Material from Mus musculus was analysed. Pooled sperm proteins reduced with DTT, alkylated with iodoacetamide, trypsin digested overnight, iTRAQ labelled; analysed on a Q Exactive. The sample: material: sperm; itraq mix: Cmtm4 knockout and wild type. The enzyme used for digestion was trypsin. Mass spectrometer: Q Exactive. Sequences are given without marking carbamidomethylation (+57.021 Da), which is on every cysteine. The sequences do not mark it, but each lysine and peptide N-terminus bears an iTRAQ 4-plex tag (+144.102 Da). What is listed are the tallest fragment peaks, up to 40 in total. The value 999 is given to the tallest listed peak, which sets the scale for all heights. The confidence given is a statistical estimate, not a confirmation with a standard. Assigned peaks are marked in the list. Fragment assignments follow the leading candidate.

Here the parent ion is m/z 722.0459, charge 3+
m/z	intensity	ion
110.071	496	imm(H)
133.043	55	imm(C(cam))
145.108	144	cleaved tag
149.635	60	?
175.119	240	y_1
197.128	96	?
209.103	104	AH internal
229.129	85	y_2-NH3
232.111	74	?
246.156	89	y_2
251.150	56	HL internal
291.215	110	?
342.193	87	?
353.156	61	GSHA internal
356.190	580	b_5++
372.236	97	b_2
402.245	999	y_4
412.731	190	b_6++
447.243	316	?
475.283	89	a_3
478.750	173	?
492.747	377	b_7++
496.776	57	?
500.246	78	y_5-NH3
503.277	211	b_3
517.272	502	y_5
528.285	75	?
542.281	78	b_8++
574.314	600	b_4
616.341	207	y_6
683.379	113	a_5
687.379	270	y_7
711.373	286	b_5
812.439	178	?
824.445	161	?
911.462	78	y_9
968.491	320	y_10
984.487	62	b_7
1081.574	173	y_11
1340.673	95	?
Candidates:
1) INMAHLCVIGSHAVN(deam)GVAR	confident, 99%
Modifications: deamidation on N15
Formula: C89[13C]3H154N29[15N]O26S2
Calculated monoisotopic mass: 2163.1163 Da
Precursor mass error: -0.2 ppm
Matched intensity: 82%
Cleavages seen: 15 of 18
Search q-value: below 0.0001
Protein match: Glycogen phosphorylase, brain form (Pygb, Q8CI94)
Location: 440-458
Taxon: Mus musculus
Observed mass: 2163.116 Da
Residues whose order the peaks leave open: I1-N2, S11-H12, G16-V17